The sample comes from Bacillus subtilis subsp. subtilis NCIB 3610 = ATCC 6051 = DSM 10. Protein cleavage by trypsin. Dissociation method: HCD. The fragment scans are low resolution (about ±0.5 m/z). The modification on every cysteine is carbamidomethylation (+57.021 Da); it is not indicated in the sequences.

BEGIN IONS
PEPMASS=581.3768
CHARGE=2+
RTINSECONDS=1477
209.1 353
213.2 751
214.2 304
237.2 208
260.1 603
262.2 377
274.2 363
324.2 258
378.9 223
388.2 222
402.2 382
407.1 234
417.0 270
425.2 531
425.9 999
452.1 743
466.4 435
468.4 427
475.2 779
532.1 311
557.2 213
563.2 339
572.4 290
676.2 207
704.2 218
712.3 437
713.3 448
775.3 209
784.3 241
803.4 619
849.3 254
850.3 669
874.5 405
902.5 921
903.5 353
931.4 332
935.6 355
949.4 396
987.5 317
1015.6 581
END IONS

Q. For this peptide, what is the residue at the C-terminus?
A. It is lysine (K).

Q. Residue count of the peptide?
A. It contains 10 residues.

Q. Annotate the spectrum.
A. 209.1 -> b(2)-H2O, 260.1 -> y(2), 402.2 -> b(7)++, 468.4 -> y(8)++, 572.4 -> parent-H2O++, 803.4 -> b(7), 902.5 -> b(8), 903.5 -> b(8) isotope, 935.6 -> y(8), 1015.6 -> b(9)

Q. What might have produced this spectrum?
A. IIHRPSVVLK (prob. 0.95)

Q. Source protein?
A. Uncharacterized protein YmaD (ymaD, O31790), residues 96 to 105.

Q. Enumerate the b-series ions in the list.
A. b7, b8 and b9.

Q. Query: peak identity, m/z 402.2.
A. What appears at m/z 402.2 is b(7)++, namely the first 7 residues (IIHRPSV), charge 2+.

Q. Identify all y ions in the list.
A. y2 and y8.